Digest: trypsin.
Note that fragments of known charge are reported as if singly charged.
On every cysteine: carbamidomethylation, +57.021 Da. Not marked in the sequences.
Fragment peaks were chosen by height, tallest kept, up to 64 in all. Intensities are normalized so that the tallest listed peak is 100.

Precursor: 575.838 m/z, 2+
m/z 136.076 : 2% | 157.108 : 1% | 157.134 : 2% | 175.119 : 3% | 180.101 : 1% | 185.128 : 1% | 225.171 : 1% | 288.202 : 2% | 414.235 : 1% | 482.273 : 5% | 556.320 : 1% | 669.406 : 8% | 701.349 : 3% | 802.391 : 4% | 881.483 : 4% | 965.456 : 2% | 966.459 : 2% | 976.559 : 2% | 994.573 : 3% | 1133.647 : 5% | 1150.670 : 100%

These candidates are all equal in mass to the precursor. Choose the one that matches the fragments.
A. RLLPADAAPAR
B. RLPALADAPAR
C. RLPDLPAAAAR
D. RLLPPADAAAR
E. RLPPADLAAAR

C; RLPDLPAAAAR. How many b and y ions does each candidate match? 4 for A, 4 for B, 7 for C, 4 for D and 4 for E.

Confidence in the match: 0.99
Assignments: 1150.670 = parent, 669.406 = y7, 482.273 = b4, 881.483 = y9, 175.119 = y1, 994.573 = y10, 976.559 = b10, 157.108 = y1-H2O, 556.320 = y6